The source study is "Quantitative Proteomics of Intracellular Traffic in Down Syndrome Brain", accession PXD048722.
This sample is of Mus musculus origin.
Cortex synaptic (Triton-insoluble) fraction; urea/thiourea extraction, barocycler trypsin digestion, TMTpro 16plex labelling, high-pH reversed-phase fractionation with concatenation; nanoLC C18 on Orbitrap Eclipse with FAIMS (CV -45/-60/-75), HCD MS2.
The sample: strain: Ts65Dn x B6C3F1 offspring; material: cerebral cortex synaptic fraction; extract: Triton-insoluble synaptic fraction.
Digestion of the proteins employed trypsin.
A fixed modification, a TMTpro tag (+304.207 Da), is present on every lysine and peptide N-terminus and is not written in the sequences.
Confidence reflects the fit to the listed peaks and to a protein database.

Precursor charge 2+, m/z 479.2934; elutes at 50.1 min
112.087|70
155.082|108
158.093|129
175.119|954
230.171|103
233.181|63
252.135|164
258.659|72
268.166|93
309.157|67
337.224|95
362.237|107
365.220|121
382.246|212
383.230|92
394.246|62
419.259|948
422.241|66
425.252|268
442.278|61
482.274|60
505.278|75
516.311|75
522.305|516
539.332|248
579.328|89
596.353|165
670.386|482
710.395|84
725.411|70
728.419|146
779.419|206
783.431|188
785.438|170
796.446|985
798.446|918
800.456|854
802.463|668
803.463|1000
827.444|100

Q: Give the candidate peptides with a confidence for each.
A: GGPPGLR
Estimated probability: 0.95
Other contenders: none close

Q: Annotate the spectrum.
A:
imm. R-NH3	112.087
y(1)-NH3	158.093
y(1)	175.119
internal GPP	252.135
internal PGL	268.166
internal GPPG	309.157
b(1)	362.237
internal PPGL	365.220
b(2)	419.259
y(4)-NH3	425.252
y(4)	442.278
b(3)	516.311
y(5)-NH3	522.305
y(5)	539.332
y(6)-NH3	579.328
y(6)	596.353
b(5)	670.386